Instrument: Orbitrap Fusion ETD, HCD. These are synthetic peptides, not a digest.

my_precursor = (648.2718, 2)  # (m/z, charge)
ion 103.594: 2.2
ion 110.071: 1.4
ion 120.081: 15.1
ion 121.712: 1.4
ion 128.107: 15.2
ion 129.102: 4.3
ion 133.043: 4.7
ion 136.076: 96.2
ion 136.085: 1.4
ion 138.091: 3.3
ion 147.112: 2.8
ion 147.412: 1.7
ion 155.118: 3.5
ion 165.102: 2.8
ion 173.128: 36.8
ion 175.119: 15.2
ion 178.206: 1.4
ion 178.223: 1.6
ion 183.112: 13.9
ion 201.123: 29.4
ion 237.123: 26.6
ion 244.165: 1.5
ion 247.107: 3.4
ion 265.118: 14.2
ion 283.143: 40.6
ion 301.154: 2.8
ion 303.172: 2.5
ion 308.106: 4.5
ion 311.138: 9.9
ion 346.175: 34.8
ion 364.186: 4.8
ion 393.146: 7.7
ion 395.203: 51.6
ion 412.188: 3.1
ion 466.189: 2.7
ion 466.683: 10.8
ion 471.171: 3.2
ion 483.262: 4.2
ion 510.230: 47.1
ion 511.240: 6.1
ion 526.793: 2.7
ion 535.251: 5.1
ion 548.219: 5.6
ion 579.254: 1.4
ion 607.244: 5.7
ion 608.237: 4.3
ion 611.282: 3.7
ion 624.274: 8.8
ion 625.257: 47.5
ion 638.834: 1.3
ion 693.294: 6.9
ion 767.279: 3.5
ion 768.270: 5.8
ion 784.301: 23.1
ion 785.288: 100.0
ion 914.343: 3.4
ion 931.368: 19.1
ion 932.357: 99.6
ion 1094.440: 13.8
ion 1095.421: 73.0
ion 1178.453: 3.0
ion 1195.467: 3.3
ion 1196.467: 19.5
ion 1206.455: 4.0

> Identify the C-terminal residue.
Residue: arginine (R).

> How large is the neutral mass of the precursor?
Evaluating 2 × (m/z − 1.00728) gives 1294.529 Da.

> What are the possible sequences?
* VTYFC(+57.02)N(+0.98)DGYR (0.98)

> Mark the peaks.
120.081: immonium F; 133.043: immonium C(cam); 136.076: immonium Y; 173.128: a2; 175.119: y1; 183.112: b2-H2O; 201.123: b2; 237.123: int. TY-CO; 247.107: int. TY-H2O; 265.118: int. TY; 283.143: int. YF-CO; 308.106: int. FC(+57.02); 311.138: int. YF; 346.175: b3-H2O; 364.186: b3; 393.146: y6^2+; 395.203: y3; 412.188: int. TYF; 466.683: y7^2+; 471.171: int. YFC(+57.02); 510.230: y4; 511.240: y4 isotope; 607.244: y5-H2O; 625.257: y5; 767.279: y6-H2O; 785.288: y6; 914.343: y7-H2O; 932.357: y7; 1095.421: y8; 1178.453: y9-H2O; 1196.467: y9